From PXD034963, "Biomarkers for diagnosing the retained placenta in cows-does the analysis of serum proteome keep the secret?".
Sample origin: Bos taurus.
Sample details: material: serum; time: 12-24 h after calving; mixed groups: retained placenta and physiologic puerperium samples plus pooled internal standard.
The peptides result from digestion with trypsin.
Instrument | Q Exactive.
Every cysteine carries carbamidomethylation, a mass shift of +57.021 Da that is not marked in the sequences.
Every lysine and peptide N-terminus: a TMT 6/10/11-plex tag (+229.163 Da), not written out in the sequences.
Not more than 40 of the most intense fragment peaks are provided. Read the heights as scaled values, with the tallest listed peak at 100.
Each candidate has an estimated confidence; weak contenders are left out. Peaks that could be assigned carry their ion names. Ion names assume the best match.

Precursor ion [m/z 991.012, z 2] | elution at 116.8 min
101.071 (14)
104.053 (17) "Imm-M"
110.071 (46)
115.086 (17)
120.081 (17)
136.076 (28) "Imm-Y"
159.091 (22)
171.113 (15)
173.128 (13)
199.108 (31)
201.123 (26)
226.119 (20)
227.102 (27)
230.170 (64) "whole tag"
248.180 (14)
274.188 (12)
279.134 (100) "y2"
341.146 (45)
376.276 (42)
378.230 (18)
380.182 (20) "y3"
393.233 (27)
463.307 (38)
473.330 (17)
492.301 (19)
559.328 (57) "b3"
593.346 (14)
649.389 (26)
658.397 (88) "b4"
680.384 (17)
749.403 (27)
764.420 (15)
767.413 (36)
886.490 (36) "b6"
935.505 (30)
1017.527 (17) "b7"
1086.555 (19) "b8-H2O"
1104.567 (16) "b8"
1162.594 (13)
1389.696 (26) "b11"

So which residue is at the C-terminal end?
The residue is tyrosine (Y).

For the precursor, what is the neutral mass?
With 1.00728 as the proton mass, (m/z − 1.00728) × 2 = 1980.009 Da.

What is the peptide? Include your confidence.
TVEVPMMSIGDLVTPY
Match confidence: 99%
Could also be: n/a

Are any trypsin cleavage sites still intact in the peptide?
No.

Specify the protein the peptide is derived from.
Serpin A3-8 (SERPINA3-8, A6QPQ2), residues 235 to 250.